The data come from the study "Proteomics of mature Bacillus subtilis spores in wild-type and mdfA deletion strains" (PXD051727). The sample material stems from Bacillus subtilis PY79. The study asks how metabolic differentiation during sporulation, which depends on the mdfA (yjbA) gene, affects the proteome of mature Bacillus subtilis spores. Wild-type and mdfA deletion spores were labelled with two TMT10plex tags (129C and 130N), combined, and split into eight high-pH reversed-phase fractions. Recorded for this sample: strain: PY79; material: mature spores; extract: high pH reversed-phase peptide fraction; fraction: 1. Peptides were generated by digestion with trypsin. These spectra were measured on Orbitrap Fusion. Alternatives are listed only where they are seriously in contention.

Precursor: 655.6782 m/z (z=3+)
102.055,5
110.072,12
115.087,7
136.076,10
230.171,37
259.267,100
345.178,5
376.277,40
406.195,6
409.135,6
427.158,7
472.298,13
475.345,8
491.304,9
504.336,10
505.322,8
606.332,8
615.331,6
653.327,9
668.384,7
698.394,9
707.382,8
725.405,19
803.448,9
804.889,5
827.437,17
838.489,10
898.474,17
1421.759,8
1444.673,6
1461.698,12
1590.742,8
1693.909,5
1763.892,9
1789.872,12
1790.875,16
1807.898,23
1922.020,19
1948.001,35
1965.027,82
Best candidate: (+229.16)-IEPEEALTM(+15.99)TNDK(+229.16) (prob. 99%)
Modified residues: a TMT 6/10/11-plex tag on the N-terminus, oxidation on M9 and a TMT 6/10/11-plex tag on K13
Matched intensity: 36%
From protein: Uncharacterized protein YabN (yabN, P37556)
Taxon: Bacillus subtilis
Order not fixed by the main ion series: I1-E2, P3-E4, L7-N11
Peak labels:
102.055 → imm E
230.171 → intact tag
376.277 → y1
472.298 → b2
491.304 → y2
698.394 → b4
827.437 → b5
898.474 → b6
1965.027 → parent